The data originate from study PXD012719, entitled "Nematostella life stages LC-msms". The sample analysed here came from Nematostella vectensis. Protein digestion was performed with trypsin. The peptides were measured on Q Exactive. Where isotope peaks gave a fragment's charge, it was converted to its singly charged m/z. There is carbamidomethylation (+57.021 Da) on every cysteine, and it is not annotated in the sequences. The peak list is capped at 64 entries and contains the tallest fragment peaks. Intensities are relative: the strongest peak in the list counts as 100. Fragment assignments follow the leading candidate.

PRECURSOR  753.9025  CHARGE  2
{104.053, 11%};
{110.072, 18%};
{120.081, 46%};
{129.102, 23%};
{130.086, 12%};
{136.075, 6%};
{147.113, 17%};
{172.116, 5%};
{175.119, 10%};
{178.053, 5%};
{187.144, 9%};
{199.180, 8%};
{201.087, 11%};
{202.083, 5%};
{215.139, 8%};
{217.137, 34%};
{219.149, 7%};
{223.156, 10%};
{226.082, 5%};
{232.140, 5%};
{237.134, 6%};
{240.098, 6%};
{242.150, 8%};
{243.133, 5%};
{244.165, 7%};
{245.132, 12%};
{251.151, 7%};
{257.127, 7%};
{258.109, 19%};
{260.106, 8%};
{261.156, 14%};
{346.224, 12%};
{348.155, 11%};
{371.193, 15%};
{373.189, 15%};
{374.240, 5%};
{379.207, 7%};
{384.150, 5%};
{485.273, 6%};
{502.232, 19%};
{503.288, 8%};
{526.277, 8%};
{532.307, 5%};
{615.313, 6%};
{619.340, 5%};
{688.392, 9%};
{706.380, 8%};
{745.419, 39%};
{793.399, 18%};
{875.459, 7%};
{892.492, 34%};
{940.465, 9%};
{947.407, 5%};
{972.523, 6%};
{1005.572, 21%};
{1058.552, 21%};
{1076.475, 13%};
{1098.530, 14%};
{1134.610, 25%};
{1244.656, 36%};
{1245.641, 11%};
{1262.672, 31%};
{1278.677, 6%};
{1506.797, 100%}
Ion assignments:
ion	m/z
y1 +K	147.113
y2 +N	261.156
y3 +L	374.240
y4 +E	503.288
y6 +GK	688.392
y7 +G	745.419
y8 +F	892.492
y9 +L	1005.572
y10 +E	1134.610
y11 +Q	1262.672
b2 +ML	245.132
b3 +Q	373.189
b4 +E	502.232
b5 +L	615.313
y1-H2O	129.102
y1-NH3	130.086
y4-H2O	485.273
y8-NH3	875.459
y11-H2O	1244.656
y11-NH3	1245.641
a2	217.137
p	1506.797
EL-CO internal	215.139
QE-H2O internal	240.098
LQ internal	242.150
EL internal	243.133
QE internal	258.109
LQE internal	371.193
immonium M	104.053
immonium F	120.081
ID: MLQELFGGKELNK
Chance of being right: 99%
Modified residues: none; Chemical formula: C67H111N17O20S; Theoretical neutral mass: 1505.7912 Da; Matched intensity: 67%; Backbone bonds with an ion: 10 of 12; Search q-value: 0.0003; Protein match: Uncharacterized protein (NEMVEDRAFT_v1g189485, A7SG65); Protein positions: 351-363; Species: Nematostella vectensis; Observed mass: 1505.790 Da; Residues whose order the peaks leave open: M1-L2, G8-K9